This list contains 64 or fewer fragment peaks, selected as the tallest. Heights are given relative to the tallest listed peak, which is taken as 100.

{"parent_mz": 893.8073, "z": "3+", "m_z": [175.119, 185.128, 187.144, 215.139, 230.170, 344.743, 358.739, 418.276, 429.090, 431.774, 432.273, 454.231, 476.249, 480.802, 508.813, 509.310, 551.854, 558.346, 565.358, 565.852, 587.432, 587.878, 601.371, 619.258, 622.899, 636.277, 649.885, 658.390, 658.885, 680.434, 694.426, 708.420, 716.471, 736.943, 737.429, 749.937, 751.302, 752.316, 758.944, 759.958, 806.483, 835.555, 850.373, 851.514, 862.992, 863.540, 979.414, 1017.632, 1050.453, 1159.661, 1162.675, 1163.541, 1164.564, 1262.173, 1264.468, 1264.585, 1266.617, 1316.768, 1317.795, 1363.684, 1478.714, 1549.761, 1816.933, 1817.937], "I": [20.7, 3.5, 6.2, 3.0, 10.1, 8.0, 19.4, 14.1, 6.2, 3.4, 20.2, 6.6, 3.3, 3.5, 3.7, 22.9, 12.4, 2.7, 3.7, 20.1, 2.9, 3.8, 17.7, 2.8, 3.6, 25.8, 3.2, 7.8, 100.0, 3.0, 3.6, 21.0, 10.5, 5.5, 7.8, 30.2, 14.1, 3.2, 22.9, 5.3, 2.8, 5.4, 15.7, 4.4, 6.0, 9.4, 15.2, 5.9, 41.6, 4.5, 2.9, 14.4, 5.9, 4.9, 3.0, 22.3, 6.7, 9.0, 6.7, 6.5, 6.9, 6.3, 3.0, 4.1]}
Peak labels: 175.119: y1 +R; 476.249: y4 +TAE; 636.277: y5 +C(cam); 751.302: y6 +D; 850.373: y7 +V; 979.414: y8 +E; 1050.453: y9 +A; 1163.541: y10 +I; 1264.585: y11 +T; 587.432: b1 +(tmt)-K(tmt); 716.471: b2 +E; 358.739: b2²⁺; 863.540: b3 +F; 432.273: b3²⁺; 480.802: b4²⁺ +P; 509.310: b5²⁺ +G; 565.852: b6²⁺ +L; 601.371: b7²⁺ +A; 1316.768: b8 +D; 658.885: b8²⁺; 708.420: b9²⁺ +V; 758.944: b10²⁺ +T; 649.885: b8-H2O²⁺; 749.937: b10-H2O²⁺; 806.483: b11-H2O²⁺; 185.128: internal LA; 187.144: internal TI-CO; 215.139: internal TI; 454.231: internal PGLAD; 230.170: cleaved tag
First choice: (tmt)-K(tmt)EFPGLADVTIAEVDC(cam)TAER (confidence 99%)
Molecular formula: C111[13C]8H193N27[15N]2O38S | Theoretical neutral mass: 2678.3991 Da | Mass error: +0.4 ppm | Intensity explained: 74% | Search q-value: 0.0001

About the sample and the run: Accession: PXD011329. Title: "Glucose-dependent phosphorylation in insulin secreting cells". Biological source: Rattus norvegicus. Sample details: strain: INS-1E; material: cell lysate; medium: Krebs-Ringer bicarbonate HEPES buffer; multiplexed conditions: high glucose 16.7 mM and low glucose 2.5 mM at 5, 30 and 60 min. Digestion of the proteins employed trypsin. Measured on LTQ Orbitrap Elite.